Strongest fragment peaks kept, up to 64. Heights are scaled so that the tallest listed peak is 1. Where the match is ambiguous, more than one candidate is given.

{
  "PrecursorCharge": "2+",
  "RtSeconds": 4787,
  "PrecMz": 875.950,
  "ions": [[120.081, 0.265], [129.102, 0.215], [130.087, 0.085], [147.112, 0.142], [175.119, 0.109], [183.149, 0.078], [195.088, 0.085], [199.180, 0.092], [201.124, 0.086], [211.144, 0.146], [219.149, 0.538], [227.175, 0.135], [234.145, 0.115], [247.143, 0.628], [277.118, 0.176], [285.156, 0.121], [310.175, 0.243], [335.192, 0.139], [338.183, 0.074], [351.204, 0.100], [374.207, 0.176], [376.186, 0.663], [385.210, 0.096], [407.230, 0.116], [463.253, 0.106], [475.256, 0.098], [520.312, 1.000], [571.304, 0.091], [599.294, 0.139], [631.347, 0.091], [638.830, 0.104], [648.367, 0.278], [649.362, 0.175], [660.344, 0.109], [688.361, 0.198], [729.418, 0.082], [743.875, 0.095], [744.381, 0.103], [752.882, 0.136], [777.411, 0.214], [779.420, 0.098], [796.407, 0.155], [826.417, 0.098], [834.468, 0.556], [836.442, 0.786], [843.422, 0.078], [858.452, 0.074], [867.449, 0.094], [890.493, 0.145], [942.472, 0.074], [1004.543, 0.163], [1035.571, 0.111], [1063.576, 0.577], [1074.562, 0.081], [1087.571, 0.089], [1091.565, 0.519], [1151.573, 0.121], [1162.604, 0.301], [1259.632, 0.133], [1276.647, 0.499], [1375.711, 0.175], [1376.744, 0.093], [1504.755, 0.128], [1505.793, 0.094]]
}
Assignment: VFEVNASNLEKQTSKG (confident, 99%)
Modifications: none; Molecular formula: C75H123N21O27; Theoretical neutral mass: 1749.8897 Da; Intensity explained: 46%; Backbone bonds with an ion: 10 of 15; Observed mass: 1749.885 Da
Assignments: immonium F = 120.081; a2 = 219.149; b2 = 247.143; internal FE = 277.118; internal VNA = 285.156; y4-18 = 374.207; b3 = 376.186; b4 = 475.256; y12^2 = 638.830; y6 = 648.367; y13^2 = 688.361; y14-18^2 = 743.875; y14-18^2 13C = 744.381; y14^2 = 752.882; y7 = 777.411; y15^2 = 826.417; y8 = 890.493; y9 = 1004.543; y10 = 1091.565; y11 = 1162.604; y12-17 = 1259.632; y12 = 1276.647; y13 = 1375.711; y14 = 1504.755

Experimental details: Sample from Homo sapiens. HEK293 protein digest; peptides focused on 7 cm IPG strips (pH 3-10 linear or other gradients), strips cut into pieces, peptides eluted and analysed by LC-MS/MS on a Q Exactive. Dissociation method: HCD.